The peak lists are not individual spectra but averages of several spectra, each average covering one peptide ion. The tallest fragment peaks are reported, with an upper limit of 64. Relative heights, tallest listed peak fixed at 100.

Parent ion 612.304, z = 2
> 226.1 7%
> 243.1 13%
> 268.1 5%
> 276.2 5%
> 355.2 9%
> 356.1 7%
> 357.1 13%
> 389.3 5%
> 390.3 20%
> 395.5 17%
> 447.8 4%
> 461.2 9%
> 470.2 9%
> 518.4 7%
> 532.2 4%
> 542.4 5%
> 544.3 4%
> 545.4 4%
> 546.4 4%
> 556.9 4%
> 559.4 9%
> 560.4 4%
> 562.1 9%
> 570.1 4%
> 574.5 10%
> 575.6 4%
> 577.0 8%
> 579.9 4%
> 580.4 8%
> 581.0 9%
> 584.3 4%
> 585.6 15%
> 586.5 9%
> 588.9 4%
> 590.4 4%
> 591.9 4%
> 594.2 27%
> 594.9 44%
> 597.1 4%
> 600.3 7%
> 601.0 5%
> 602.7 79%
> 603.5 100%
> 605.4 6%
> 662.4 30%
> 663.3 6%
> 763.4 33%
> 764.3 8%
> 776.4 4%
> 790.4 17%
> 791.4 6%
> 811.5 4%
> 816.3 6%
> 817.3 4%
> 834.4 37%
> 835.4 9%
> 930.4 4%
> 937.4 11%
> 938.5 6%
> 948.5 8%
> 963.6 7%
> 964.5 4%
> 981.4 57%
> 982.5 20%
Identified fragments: 276.2 (y2), 389.3 (y3), 518.4 (y4), 605.4 (y5), 662.4 (y6), 763.4 (y7), 834.4 (y8), 981.4 (y9), 243.1 (b2), 390.3 (b3), 461.2 (b4), 835.4 (b8), 948.5 (b9), 226.1 (b2-17), 544.3 (b5-18), 930.4 (b9-18), 603.5 (precursor-18(2+)), 663.3 (y6 13C), 764.3 (y7 13C), 982.5 (y9 13C)
Sequences that fit:
* NQFATGSELTR (confidence 99%)
Modified residues: none; Calculated mass: 1222.5942 Da; Intensity explained: 48%; Cleavages seen: 8 of 10; Species: Schizosaccharomyces pombe

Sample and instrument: The sample is from Schizosaccharomyces pombe. The data were collected using CID fragmentation. Fragment tolerance: 0.5 m/z.